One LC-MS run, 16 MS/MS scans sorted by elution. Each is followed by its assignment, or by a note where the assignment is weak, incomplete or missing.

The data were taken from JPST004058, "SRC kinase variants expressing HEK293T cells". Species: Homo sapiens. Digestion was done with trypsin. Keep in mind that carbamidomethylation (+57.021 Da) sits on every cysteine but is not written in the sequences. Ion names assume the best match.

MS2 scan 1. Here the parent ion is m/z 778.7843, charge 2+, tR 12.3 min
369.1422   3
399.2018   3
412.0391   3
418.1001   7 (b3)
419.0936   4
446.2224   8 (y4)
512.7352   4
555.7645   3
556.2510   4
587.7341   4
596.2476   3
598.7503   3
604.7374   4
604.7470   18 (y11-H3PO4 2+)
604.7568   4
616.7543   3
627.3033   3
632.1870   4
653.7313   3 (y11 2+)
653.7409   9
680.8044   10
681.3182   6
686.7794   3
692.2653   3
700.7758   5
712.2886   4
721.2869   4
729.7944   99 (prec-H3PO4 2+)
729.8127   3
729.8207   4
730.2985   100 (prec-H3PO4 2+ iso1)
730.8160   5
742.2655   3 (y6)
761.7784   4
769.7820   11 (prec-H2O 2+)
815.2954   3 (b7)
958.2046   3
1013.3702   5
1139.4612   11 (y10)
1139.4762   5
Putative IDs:
* SYS(ph)PDGKES(ph)PSDK (good)
Precursor error: +3.8 ppm | Protein: Matrin-3 (MATR3, P43243) | Precursor neutral mass: 1555.554 Da

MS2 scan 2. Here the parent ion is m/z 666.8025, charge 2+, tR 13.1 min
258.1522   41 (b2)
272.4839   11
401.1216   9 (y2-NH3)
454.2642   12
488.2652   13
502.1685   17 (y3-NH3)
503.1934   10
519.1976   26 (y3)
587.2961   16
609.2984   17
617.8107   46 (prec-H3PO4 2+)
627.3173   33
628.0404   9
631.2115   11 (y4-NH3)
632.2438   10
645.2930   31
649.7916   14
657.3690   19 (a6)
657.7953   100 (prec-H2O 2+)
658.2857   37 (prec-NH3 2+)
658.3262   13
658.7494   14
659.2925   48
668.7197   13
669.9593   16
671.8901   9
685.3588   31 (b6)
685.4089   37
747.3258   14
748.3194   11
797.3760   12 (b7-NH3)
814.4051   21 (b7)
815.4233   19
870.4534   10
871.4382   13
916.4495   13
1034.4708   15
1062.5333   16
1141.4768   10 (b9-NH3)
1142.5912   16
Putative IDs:
* RTAQEVETY(ph)R (good)
Precursor error: +2.5 ppm | Protein: Probable ATP-dependent RNA helicase DDX5 (DDX5, P17844) | Precursor neutral mass: 1331.590 Da

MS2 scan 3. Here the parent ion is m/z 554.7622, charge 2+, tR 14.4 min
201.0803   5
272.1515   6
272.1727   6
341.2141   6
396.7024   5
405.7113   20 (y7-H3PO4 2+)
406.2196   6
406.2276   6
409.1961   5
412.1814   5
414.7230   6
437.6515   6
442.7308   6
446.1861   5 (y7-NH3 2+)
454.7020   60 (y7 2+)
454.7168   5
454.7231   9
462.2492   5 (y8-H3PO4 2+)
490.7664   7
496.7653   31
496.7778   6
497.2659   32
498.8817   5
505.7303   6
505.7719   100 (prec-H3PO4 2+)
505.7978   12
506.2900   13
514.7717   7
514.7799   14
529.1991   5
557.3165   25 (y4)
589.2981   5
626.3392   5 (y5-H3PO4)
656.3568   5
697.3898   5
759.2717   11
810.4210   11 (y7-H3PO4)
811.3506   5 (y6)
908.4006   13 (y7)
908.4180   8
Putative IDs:
* SLPSS(ph)PERR (good)
* SLPS(ph)SPERR (speculative)
Precursor error: +2.2 ppm | Protein: Protein phosphatase 1 regulatory subunit 3D (PPP1R3D, O95685) | Precursor neutral mass: 1107.510 Da

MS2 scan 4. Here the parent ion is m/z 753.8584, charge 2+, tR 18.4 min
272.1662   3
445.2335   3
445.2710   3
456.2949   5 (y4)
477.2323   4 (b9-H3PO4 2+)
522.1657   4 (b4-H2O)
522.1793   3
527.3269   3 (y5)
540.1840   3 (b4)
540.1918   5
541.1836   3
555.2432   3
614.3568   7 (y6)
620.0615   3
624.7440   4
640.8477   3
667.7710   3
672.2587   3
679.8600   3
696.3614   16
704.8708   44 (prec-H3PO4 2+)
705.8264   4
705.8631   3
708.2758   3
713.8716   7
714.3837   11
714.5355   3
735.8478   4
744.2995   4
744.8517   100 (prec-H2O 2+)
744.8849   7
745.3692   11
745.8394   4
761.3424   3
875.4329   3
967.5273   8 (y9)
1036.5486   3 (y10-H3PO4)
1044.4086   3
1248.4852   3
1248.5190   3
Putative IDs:
* ESRS(ph)PQQSAALPR (fair)
* ES(ph)RSPQQSAALPR (speculative)
Protein: Condensin-2 complex subunit H2 (NCAPH2, Q6IBW4) | Precursor neutral mass: 1505.702 Da

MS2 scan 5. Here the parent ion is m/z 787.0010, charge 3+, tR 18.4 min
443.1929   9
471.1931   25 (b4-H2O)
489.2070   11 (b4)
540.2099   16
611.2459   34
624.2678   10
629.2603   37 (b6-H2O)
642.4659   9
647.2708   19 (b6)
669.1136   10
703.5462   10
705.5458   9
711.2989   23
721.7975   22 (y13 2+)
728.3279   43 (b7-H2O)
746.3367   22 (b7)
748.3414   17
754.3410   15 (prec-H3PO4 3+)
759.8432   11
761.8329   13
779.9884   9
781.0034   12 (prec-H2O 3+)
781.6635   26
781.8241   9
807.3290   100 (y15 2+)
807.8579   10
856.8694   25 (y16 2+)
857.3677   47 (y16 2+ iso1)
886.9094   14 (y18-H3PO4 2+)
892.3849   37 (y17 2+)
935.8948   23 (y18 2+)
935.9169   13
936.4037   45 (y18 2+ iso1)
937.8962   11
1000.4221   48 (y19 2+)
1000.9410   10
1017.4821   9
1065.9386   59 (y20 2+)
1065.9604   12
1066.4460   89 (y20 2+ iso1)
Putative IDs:
* EVMESAVGNSSGSGQNEES(ph)PRK (fair)
* EVMESAVGNSSGS(ph)GQNEESPRK (speculative)
Precursor neutral mass: 2357.981 Da

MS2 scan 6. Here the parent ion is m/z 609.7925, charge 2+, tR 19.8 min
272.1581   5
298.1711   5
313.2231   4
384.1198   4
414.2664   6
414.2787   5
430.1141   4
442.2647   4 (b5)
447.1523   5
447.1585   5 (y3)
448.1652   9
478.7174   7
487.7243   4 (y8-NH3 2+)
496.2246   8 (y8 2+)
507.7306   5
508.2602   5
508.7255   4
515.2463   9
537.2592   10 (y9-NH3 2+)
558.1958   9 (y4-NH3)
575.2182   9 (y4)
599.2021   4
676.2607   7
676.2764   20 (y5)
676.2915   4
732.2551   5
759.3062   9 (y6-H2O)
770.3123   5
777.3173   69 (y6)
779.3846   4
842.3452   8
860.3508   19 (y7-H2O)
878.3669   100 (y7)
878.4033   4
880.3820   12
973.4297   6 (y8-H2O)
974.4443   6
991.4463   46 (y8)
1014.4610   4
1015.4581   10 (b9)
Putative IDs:
* GAVLTTTQY(ph)GK (firm)
Precursor error: +0.9 ppm | Protein: FMR1-interacting protein NUFIP1 (NUFIP1, Q9UHK0) | Precursor neutral mass: 1217.570 Da

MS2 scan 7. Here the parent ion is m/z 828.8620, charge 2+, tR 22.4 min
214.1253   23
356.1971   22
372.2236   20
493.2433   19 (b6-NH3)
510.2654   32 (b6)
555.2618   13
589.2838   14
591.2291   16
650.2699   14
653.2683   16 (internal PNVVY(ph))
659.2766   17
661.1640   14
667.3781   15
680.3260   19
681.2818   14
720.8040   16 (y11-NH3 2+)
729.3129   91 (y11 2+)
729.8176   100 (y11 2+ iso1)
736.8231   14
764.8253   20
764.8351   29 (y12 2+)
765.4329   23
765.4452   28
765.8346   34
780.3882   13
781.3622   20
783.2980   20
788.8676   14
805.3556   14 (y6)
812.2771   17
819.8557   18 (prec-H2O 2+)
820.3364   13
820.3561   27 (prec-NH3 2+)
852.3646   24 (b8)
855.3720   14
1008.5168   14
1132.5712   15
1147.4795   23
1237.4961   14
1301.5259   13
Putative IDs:
* GAAPNVVY(ph)TY(ph)TGKR (fair)
* GAAPNVVY(ph)TYT(ph)GKR (speculative)
* GAAPNVVY(ph)T(ph)YTGKR (speculative)
Protein: Cleavage and polyadenylation specificity factor subunit 6 (CPSF6, Q16630) | Precursor neutral mass: 1655.709 Da

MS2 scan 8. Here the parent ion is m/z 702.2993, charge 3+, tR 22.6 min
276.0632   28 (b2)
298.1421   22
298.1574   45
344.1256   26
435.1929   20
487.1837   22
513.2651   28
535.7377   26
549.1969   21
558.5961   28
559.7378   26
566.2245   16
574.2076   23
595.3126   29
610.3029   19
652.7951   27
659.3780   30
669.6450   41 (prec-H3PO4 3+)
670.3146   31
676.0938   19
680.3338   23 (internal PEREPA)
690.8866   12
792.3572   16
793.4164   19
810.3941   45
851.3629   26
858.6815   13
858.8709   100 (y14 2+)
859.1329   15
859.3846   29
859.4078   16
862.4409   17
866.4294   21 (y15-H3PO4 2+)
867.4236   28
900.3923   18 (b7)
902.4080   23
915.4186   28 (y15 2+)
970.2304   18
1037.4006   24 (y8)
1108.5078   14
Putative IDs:
* DCLPEREPASCES(ph)PHLK (good)
* DCLPEREPAS(ph)CESPHLK (speculative)
Precursor error: +0.3 ppm | Protein: Protein phosphatase Slingshot homolog 2 (SSH2, Q76I76) | Precursor neutral mass: 2103.876 Da

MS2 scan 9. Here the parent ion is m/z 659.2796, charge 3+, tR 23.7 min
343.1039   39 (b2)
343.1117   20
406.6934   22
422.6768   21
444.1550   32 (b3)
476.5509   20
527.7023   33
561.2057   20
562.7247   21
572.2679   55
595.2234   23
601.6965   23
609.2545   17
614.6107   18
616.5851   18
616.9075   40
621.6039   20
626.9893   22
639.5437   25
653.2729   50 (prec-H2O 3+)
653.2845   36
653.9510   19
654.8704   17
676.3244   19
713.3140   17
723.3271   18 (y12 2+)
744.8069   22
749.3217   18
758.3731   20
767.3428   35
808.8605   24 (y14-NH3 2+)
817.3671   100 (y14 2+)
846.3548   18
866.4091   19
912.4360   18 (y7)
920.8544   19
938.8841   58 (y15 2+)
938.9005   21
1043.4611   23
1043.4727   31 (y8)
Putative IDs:
* VY(ph)TSTSDVMTHENFHK (good)
Precursor error: -0.7 ppm | Protein: Zinc finger protein castor homolog 1 (CASZ1, Q86V15) | Precursor neutral mass: 1974.817 Da

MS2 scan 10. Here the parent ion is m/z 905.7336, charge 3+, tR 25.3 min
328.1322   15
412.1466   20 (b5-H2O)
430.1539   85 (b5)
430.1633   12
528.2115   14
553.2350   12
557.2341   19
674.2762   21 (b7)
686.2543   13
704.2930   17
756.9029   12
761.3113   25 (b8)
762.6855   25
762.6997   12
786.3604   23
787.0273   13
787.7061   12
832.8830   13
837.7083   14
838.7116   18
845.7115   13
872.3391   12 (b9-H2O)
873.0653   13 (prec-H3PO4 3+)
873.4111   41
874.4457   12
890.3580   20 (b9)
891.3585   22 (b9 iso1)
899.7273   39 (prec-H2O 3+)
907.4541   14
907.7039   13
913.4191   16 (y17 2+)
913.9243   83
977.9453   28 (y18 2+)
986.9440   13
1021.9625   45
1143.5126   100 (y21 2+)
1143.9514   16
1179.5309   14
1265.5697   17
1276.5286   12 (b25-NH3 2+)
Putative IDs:
* GEGDAPFSEPGTTSTQRPSS(ph)PETATK (speculative)
* GEGDAPFSEPGTTSTQRPS(ph)SPETATK (speculative)
Precursor neutral mass: 2714.179 Da

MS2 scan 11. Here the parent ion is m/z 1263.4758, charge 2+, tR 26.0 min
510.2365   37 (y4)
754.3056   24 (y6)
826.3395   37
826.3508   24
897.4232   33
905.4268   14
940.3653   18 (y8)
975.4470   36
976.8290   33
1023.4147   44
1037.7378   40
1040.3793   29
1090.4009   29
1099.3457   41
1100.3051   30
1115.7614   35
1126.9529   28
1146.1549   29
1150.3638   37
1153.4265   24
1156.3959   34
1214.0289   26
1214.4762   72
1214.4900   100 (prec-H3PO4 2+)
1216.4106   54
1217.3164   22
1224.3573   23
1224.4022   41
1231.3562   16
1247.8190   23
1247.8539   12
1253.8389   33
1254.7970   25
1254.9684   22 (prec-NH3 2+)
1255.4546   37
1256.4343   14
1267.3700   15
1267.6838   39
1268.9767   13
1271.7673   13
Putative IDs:
* KVVDY(ph)SQFQES(ph)DDADEDYGR (speculative)
* KVVDYS(ph)QFQES(ph)DDADEDYGR (speculative)
* KVVDY(ph)S(ph)QFQESDDADEDYGR (speculative)
Precursor neutral mass: 2524.937 Da

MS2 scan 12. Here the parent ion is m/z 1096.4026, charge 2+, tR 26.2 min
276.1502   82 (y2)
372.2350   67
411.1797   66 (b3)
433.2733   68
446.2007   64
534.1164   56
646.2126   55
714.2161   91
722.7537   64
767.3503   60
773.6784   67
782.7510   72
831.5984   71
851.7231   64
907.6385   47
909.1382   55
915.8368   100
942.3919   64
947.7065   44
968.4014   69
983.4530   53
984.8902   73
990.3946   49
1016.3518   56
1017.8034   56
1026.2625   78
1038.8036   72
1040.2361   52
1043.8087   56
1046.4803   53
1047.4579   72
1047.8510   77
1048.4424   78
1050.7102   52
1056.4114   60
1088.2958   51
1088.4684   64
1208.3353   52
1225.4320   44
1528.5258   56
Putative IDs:
* LHCIVTY(ph)CEY(ph)CQEEK (tentative)
Precursor neutral mass: 2190.791 Da

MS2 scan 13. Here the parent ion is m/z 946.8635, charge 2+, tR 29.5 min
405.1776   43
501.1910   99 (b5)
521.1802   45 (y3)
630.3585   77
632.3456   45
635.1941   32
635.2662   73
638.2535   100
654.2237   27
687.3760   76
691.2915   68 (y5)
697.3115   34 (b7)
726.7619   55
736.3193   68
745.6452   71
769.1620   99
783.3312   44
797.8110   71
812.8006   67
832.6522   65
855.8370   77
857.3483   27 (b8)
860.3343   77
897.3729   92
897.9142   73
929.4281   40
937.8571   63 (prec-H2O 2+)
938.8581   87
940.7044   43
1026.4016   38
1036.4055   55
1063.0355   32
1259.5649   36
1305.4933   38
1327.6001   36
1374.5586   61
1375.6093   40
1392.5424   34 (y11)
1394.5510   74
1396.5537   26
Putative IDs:
* NAEGEPVCNACGLY(ph)MK (good)
Precursor error: -9.5 ppm | Precursor neutral mass: 1891.712 Da

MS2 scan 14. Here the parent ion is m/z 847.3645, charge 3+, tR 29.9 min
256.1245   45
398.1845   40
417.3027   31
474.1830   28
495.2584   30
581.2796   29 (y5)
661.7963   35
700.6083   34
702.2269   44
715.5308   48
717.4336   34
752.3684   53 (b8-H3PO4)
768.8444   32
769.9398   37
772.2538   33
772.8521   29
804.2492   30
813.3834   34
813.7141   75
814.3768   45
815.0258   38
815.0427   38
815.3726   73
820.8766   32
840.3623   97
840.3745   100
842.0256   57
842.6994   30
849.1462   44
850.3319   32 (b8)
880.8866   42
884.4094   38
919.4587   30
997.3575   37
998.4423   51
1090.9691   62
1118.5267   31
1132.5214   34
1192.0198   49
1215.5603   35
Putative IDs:
* KPGDGEVS(ph)PSTEDAPFQHS(ph)PLGK (tentative)
Precursor neutral mass: 2539.072 Da

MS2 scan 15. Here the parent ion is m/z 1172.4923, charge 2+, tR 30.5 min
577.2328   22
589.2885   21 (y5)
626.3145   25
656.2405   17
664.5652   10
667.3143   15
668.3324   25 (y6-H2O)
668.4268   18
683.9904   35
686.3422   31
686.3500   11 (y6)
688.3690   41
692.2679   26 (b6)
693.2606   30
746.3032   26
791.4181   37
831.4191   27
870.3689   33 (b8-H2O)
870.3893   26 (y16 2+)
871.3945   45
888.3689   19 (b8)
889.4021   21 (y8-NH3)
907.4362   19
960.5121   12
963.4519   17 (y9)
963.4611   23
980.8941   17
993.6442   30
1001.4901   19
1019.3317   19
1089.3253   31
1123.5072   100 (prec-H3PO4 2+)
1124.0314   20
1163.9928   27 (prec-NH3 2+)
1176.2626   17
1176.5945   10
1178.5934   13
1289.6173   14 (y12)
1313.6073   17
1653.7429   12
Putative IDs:
* SCDELSPVS(ph)PTQGGYPSEPTR (fair)
* SCDELS(ph)PVSPTQGGYPSEPTR (speculative)
Protein: Protein TANC2 (TANC2, Q9HCD6) | Precursor neutral mass: 2342.970 Da

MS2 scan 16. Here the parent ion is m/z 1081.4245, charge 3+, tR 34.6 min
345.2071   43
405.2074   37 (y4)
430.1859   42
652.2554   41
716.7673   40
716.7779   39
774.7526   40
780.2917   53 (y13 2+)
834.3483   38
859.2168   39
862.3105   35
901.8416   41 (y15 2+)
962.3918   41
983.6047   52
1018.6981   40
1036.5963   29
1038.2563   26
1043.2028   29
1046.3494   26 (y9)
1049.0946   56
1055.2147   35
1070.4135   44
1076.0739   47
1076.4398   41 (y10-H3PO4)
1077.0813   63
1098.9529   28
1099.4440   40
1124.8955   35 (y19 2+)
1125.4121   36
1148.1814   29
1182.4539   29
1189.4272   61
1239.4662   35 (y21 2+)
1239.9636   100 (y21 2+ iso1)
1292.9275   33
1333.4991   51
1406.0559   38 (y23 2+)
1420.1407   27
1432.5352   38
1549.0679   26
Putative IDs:
* STGVSFWTQDSDENEQEQQS(ph)DTEEGSNK (tentative)
* STGVSFWTQDSDENEQEQQSDT(ph)EEGSNK (speculative)
Protein: Protein phosphatase 1 regulatory subunit 12A (PPP1R12A, O14974) | Precursor neutral mass: 3241.252 Da